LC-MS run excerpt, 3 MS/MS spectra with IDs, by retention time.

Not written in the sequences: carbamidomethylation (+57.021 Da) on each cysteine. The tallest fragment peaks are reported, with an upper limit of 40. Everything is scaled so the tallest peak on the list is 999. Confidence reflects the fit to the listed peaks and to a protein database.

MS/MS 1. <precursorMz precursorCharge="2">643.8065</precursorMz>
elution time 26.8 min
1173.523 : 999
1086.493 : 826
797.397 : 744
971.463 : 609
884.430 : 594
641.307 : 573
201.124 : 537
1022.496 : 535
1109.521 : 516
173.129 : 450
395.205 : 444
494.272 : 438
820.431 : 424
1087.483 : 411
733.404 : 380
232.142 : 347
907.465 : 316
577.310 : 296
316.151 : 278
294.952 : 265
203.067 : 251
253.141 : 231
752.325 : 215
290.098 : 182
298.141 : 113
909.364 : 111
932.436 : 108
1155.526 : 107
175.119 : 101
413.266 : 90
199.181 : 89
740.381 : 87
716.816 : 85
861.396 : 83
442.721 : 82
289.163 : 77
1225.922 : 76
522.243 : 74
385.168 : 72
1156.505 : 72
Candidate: ISDSSGVM(ox)VYGR
Assignment confidence: confident
Alternative assignments: nothing close
Modified residues: oxidation on M8
Theoretical neutral mass: 1285.5973 Da
Annotated peaks:
1173.523 : 999 = y11
1086.493 : 826 = y10
797.397 : 744 = y7
971.463 : 609 = y9
884.430 : 594 = y8
641.307 : 573 = y5
201.124 : 537 = b2
1022.496 : 535 = y10-CH4SO
1109.521 : 516 = y11-CH4SO
173.129 : 450 = a2
395.205 : 444 = y3
494.272 : 438 = y4
820.431 : 424 = y8-CH4SO
1087.483 : 411 = unassigned
733.404 : 380 = y7-CH4SO
232.142 : 347 = y2
907.465 : 316 = y9-CH4SO
577.310 : 296 = y5-CH4SO
316.151 : 278 = b3
294.952 : 265 = unassigned
203.067 : 251 = internal SD
253.141 : 231 = unassigned
752.325 : 215 = unassigned
290.098 : 182 = internal SDS
298.141 : 113 = b3-H2O
909.364 : 111 = unassigned
932.436 : 108 = unassigned
1155.526 : 107 = y11-H2O
175.119 : 101 = y1
413.266 : 90 = unassigned
199.181 : 89 = unassigned
740.381 : 87 = y6
716.816 : 85 = unassigned
861.396 : 83 = unassigned
442.721 : 82 = y8 2+
289.163 : 77 = unassigned
1225.922 : 76 = unassigned
522.243 : 74 = unassigned
385.168 : 72 = b4-H2O
1156.505 : 72 = y11-NH3

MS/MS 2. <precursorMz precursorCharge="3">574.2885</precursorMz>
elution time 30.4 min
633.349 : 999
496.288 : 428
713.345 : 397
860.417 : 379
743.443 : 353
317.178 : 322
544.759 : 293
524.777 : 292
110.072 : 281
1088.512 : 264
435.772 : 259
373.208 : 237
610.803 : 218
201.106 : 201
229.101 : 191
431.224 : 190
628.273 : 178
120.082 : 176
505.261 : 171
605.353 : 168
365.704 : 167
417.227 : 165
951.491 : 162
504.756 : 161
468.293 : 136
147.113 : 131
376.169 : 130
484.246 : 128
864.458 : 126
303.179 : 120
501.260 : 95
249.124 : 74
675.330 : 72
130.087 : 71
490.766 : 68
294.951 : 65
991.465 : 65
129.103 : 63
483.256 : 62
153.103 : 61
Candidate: REPLHPMFPDQPEK
Assignment confidence: confident
Alternative assignments: nothing close
Modified residues: none
Theoretical neutral mass: 1719.8403 Da
Annotated peaks:
633.349 : 999 = b5
496.288 : 428 = b4
713.345 : 397 = y6
860.417 : 379 = y7
743.443 : 353 = unassigned
317.178 : 322 = b5 2+
544.759 : 293 = y9 2+
524.777 : 292 = unassigned
110.072 : 281 = immonium H
1088.512 : 264 = y9
435.772 : 259 = unassigned
373.208 : 237 = y3
610.803 : 218 = b10 2+
201.106 : 201 = internal PM-CO
229.101 : 191 = internal PM
431.224 : 190 = b7 2+
628.273 : 178 = unassigned
120.082 : 176 = immonium F
505.261 : 171 = b8 2+ isotope
605.353 : 168 = a5
365.704 : 167 = b6 2+
417.227 : 165 = unassigned
951.491 : 162 = unassigned
504.756 : 161 = b8 2+
468.293 : 136 = a4
147.113 : 131 = y1
376.169 : 130 = internal PMF
484.246 : 128 = y4-NH3
864.458 : 126 = unassigned
303.179 : 120 = unassigned
501.260 : 95 = unassigned
249.124 : 74 = unassigned
675.330 : 72 = unassigned
130.087 : 71 = y1-NH3
490.766 : 68 = unassigned
294.951 : 65 = unassigned
991.465 : 65 = y8
129.103 : 63 = y1-H2O
483.256 : 62 = y4-H2O
153.103 : 61 = unassigned

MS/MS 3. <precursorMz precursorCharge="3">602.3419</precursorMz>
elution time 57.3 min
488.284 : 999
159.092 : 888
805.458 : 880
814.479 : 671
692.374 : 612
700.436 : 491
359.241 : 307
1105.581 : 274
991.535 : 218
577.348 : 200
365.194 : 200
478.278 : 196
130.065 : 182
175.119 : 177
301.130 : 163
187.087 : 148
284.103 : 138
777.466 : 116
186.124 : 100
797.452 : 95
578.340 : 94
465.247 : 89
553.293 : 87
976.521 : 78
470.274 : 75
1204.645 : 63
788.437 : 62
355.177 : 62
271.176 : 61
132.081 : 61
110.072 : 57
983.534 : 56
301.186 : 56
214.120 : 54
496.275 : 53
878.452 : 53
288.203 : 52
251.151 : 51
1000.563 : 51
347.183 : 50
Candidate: NLHLVDIWNVIEALR
Assignment confidence: confident
Alternative assignments: nothing close
Modified residues: none
Theoretical neutral mass: 1803.9996 Da
Annotated peaks:
488.284 : 999 = y4
159.092 : 888 = immonium W
805.458 : 880 = b7
814.479 : 671 = y7
692.374 : 612 = b6
700.436 : 491 = y6
359.241 : 307 = y3
1105.581 : 274 = b9
991.535 : 218 = b8
577.348 : 200 = b5
365.194 : 200 = b3
478.278 : 196 = b4
130.065 : 182 = unassigned
175.119 : 177 = y1
301.130 : 163 = internal WN
187.087 : 148 = unassigned
284.103 : 138 = unassigned
777.466 : 116 = a7
186.124 : 100 = internal NV-CO
797.452 : 95 = y7-NH3
578.340 : 94 = unassigned
465.247 : 89 = internal HLVD
553.293 : 87 = b9 2+
976.521 : 78 = unassigned
470.274 : 75 = y4-H2O
1204.645 : 63 = b10
788.437 : 62 = b7-NH3
355.177 : 62 = unassigned
271.176 : 61 = y2-NH3
132.081 : 61 = unassigned
110.072 : 57 = immonium H
983.534 : 56 = y8-NH3
301.186 : 56 = y5 2+
214.120 : 54 = internal NV
496.275 : 53 = b8 2+
878.452 : 53 = unassigned
288.203 : 52 = y2
251.151 : 51 = internal LH
1000.563 : 51 = y8
347.183 : 50 = b3-H2O

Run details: Source organism: Homo sapiens. Fragmentation was done with HCD.